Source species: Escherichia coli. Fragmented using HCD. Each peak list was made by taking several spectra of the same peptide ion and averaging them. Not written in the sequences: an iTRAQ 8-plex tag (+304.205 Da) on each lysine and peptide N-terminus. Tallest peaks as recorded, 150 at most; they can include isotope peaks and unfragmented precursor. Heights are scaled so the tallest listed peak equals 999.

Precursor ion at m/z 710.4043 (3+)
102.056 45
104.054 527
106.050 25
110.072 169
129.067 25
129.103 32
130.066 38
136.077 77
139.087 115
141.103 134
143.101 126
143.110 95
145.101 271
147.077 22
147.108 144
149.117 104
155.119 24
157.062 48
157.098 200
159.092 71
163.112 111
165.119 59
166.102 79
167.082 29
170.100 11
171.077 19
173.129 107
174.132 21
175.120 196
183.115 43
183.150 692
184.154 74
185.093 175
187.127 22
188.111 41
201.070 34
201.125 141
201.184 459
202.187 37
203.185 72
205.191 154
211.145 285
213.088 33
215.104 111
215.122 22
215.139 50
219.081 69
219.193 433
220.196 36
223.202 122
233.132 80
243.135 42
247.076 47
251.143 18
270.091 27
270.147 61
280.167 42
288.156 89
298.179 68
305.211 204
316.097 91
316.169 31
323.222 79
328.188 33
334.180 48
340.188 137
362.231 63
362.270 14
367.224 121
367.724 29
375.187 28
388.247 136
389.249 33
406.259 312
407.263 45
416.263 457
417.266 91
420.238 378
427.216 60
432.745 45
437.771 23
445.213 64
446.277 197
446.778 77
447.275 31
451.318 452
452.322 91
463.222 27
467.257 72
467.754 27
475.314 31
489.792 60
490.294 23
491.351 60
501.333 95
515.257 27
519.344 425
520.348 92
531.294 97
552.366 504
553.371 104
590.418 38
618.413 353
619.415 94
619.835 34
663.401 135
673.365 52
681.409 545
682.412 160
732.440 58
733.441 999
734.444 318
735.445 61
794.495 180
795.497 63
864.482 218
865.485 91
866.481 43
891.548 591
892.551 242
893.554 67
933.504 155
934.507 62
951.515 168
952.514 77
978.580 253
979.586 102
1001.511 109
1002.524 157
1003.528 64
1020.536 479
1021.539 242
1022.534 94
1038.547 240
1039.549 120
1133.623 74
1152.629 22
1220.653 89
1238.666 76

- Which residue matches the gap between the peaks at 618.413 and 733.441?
  Between the peaks lies a gap of 115.028, matching aspartate (D), for which the residue mass is 115.027.

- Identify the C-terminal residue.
  Lysine (K).

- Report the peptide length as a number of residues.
  14 residues long.

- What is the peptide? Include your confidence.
  TIVDMSSISPIETK (near certain, 99%)

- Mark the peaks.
  451.318 is y1, 552.366 is y2, 681.409 is y3, 794.495 is y4, 891.548 is y5, 446.277 is y5(2+), 978.580 is y6, 489.792 is y6(2+), 406.259 is b1, 519.344 is b2, 618.413 is b3, 733.441 is b4, 864.482 is b5, 951.515 is b6, 1038.547 is b7, 1238.666 is b9, 663.401 is y3-H2O, 501.333 is b2-H2O, 933.504 is b6-H2O, 1020.536 is b7-H2O, 1133.623 is b8-H2O, 1220.653 is b9-H2O, 491.351 is a2, 590.418 is a3, 157.098 is int SP-CO, 167.082 is int SP-H2O, 173.129 is int SI-CO, 183.115 is int SI-H2O, 183.150 is int PI-CO, 185.093 is int SP, 201.070 is int MS-H2O, 201.125 is int SI, 211.145 is int PI, 215.104 is int VD, 215.139 is int IE-CO, 219.081 is int MS, 243.135 is int IE, 247.076 is int DM, 270.147 is int SSI-H2O, 280.167 is int ISP-H2O, 288.156 is int SSI, 298.179 is int ISP, 328.188 is int IVD, 340.188 is int PIE, 375.187 is int SSIS, 427.216 is int SPIE, 102.056 is imm(E), 104.054 is imm(M), 305.211 is tag ion, 174.132 is int SI-CO isotope, 184.154 is int PI-CO isotope, 407.263 is b1 isotope, 446.778 is y5(2+) isotope, 447.275 is y5(2+) 2nd isotope, 452.322 is y1 isotope, 490.294 is y6(2+) isotope, 520.348 is b2 isotope, 553.371 is y2 isotope, 619.415 is b3 isotope, 682.412 is y3 isotope, 734.444 is b4 isotope, 735.445 is b4 2nd isotope, 795.497 is y4 isotope, 865.485 is b5 isotope, 866.481 is b5 2nd isotope, 892.551 is y5 isotope, 893.554 is y5 2nd isotope, 934.507 is b6-H2O isotope, 952.514 is b6 isotope, 979.586 is y6 isotope, 1021.539 is b7-H2O isotope, 1022.534 is b7-H2O 2nd isotope, 1039.549 is b7 isotope